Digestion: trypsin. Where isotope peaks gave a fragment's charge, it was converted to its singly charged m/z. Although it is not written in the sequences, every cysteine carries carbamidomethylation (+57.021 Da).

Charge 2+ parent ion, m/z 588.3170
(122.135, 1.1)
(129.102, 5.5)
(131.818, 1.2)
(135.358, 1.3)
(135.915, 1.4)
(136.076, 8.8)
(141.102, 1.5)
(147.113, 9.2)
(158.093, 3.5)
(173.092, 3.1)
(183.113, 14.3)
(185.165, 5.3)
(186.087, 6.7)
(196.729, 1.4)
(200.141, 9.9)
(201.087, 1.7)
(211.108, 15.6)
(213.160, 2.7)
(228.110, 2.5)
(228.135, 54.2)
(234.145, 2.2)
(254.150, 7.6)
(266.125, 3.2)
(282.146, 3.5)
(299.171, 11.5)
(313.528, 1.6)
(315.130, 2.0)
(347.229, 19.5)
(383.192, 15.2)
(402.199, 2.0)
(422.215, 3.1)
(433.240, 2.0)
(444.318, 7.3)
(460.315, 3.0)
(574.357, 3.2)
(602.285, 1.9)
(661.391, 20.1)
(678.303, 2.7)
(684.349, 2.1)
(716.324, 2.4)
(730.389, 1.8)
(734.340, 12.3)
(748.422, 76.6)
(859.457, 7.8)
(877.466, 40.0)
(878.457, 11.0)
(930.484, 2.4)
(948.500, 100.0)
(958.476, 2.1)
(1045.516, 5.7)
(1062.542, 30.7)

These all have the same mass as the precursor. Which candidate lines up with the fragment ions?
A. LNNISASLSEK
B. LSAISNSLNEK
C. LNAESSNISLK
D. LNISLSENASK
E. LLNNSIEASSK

The answer is LNAESSNISLK, option C.

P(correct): 0.99
Peak labels: 129.102 is y1-H2O, 147.113 is y1, 158.093 is int NA-CO, 173.092 is int AE-CO, 186.087 is int NA, 200.141 is a2, 201.087 is int AE, 211.108 is b2-NH3, 228.135 is b2, 282.146 is b3-NH3, 299.171 is b3, 315.130 is int NAE, 347.229 is y3, 402.199 is int SSNI, 460.315 is y4, 574.357 is y5, 602.285 is b6, 661.391 is y6, 716.324 is b7, 748.422 is y7, 859.457 is y8-H2O, 877.466 is y8, 930.484 is y9-H2O, 948.500 is y9, 1045.516 is y10-NH3, 1062.542 is y10